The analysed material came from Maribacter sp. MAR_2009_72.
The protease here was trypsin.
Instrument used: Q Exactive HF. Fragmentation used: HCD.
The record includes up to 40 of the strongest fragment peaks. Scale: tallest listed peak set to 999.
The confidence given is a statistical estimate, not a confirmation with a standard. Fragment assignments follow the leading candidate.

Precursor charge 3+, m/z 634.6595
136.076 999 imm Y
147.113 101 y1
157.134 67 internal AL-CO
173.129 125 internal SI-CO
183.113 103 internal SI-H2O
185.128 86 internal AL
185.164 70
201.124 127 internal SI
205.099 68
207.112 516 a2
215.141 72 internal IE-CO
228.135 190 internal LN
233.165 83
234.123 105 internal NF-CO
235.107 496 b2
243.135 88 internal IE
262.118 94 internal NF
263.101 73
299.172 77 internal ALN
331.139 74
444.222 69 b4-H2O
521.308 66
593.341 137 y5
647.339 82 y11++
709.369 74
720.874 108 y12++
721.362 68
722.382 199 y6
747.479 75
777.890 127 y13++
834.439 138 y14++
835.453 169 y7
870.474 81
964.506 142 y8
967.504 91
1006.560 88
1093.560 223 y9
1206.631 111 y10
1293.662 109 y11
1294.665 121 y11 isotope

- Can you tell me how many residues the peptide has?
  The peptide is 16 residues long.

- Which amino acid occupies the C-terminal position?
  Lysine (K)

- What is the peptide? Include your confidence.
  YALNFSIEEIEGNKFK (confidence 99%)